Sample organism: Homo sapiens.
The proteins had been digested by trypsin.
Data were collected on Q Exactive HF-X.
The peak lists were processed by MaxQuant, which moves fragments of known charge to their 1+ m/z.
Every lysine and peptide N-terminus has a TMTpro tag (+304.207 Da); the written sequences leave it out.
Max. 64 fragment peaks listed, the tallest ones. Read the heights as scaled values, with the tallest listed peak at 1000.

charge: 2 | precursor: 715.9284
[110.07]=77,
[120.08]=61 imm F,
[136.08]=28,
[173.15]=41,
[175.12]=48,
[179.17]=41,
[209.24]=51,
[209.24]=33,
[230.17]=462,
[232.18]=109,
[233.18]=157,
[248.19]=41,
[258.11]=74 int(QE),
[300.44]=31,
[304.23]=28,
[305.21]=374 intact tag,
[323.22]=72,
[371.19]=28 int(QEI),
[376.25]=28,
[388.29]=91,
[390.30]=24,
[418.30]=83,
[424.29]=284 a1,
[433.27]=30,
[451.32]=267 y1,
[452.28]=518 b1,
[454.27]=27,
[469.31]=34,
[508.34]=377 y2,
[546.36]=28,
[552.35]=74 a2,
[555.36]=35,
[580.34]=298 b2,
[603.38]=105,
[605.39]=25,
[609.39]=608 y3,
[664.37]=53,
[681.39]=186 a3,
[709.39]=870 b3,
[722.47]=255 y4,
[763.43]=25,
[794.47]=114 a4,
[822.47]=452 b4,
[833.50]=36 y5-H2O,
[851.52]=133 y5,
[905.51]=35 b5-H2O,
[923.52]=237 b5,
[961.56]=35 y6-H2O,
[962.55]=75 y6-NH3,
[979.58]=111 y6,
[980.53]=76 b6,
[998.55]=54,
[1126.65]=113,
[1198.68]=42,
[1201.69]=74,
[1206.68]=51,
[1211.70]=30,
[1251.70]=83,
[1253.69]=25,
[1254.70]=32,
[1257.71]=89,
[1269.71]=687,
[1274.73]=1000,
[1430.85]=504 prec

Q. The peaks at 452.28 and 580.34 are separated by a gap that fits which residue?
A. Observed 128.06, residue mass 128.06, matched to glutamine (Q).

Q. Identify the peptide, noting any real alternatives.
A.
1. FQEITGK (prob. 99%)

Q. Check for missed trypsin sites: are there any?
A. The peptide contains none.

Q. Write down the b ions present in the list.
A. b1, b2, b3, b4, b5 and b6.